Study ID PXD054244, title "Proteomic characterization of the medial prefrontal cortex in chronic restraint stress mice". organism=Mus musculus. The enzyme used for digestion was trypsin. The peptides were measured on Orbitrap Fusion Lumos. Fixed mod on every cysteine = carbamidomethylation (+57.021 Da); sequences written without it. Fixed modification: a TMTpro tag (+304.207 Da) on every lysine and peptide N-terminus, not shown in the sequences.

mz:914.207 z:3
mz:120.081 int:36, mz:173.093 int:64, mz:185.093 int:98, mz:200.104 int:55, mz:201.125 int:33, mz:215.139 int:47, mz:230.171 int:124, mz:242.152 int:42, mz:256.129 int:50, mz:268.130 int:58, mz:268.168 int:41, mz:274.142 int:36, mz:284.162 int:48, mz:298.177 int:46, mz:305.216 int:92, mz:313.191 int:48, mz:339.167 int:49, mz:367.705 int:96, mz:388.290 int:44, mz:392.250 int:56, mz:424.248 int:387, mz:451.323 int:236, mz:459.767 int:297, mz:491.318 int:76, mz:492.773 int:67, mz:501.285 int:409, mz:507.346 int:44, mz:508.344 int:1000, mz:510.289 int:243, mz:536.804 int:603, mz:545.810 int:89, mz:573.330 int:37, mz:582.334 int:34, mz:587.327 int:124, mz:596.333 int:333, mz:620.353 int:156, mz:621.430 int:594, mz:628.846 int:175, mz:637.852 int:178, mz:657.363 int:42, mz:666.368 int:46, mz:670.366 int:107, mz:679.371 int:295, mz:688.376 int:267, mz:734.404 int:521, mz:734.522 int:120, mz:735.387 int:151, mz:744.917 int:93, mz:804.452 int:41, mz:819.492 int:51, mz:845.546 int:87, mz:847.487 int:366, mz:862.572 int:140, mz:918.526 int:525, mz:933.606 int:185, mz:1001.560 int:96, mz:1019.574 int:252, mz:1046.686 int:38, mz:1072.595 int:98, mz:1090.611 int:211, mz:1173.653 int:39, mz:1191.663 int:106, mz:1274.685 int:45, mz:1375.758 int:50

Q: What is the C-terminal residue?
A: Lysine (K)

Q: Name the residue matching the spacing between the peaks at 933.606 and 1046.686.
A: The spacing of 113.080 matches leucine or isoleucine (L/I), whose residue mass is 113.084.

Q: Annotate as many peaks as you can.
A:
508.344  y2
621.430  y3
918.526  b6
734.404  b4
847.487  b5
1019.574  b7
451.323  y1
1090.611  b8
933.606  y6
862.572  y5
1191.663  b9
1072.595  b8-H2O
1001.560  b7-H2O
305.216  cleaved tag
845.546  y5-NH3
491.318  b2
173.093  internal AT
392.250  b1
200.104  internal AQ
819.492  a5
256.129  internal TAT-H2O
1375.758  b11-H2O
313.191  internal LAQ
215.139  internal TL
1274.685  b10-H2O
242.152  internal QL
1173.653  b9-H2O
1046.686  y7
274.142  internal TAT
201.125  internal SL

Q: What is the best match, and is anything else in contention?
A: SVENLATATTTLTSLAQLLGK - secure, 99%